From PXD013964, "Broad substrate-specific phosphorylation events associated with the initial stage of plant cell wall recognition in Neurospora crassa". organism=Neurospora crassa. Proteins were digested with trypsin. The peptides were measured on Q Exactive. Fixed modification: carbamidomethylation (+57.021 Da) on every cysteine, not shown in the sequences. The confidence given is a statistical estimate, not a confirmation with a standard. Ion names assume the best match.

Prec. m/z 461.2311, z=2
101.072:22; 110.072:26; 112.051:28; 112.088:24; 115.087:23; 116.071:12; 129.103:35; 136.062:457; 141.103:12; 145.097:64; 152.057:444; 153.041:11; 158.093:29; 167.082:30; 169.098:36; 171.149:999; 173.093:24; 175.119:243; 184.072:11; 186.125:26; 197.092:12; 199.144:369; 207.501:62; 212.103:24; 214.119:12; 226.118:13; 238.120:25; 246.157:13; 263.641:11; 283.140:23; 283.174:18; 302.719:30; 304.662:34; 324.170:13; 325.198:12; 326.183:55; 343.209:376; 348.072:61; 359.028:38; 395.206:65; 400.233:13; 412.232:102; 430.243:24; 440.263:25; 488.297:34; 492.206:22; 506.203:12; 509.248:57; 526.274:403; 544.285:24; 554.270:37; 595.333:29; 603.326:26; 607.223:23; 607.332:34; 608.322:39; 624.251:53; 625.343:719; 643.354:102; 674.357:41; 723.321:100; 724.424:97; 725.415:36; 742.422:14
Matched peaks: 171.149 [a2] | 625.343 [y6-H3PO4] | 526.274 [y5-H3PO4] | 343.209 [y3] | 199.144 [b2] | 175.119 [y1] | 412.232 [y4-H3PO4] | 723.321 [y6] | 326.183 [y3-NH3] | 624.251 [y5] | 169.098 [int PA] | 158.093 [y1-NH3] | 186.125 [int VN-CO] | 112.088 [imm R-NH3] | 607.223 [y5-NH3] | 246.157 [y2] | 325.198 [y3-H2O] | 214.119 [int VN] | 141.103 [int PA-CO] | 263.641 [y5-H3PO4²⁺]
Possible sequences: {"VVVNS(ph)PAR": "99%"}
PTMs: phosphorylation on S5
Calculated monoisotopic mass: 920.4481 Da
Precursor error: -0.5 ppm
Matched intensity: 61%
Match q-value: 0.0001
From protein: CENP-C homolog (cen-c, Q7RV28)
Position in protein: 120-127
Taxon: Neurospora crassa
Neutral mass: 920.448 Da